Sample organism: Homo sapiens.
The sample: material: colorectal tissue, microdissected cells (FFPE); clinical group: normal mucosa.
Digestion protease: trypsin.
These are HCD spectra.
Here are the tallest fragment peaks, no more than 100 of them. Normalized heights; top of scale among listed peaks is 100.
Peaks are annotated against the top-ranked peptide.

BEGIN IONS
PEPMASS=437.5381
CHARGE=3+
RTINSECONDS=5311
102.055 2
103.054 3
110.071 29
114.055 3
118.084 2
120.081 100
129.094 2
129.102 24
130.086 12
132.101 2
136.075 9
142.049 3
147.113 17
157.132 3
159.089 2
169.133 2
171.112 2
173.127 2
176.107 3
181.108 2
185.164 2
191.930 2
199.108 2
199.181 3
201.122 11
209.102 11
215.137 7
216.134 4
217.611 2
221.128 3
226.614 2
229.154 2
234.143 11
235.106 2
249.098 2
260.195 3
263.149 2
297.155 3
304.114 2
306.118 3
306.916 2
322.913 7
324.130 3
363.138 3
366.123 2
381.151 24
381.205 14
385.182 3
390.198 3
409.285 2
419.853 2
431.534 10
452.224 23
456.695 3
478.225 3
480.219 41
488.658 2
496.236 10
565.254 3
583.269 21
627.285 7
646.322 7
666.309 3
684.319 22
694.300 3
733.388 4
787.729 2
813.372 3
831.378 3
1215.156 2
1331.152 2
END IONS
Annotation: y1 (147.113), y2 (234.143), y4 (496.236), y5 (583.269), y6 (684.319), y7 (831.378), b2 (209.102), b3 (324.130), b4 (381.151), b5 (480.219), b6 (627.285), y1-H2O (129.102), y1-NH3 (130.086), y2-H2O (216.134), y4-H2O (478.225), y5-H2O (565.254), y6-H2O (666.309), y7-H2O (813.372), b3-H2O (306.118), b4-H2O (363.138), b9-H2O++ (456.695), a2 (181.108), a5 (452.224), parent-H2O+++ (431.534), internal FS (235.106), internal TSD (304.114), Imm-H (110.071), Imm-F (120.081)
Candidate peptides:
- HADGVFTSDFSK	0.99
Calculated monoisotopic mass: 1309.5939 Da | Matched intensity: 74% | Bond coverage: 9 of 11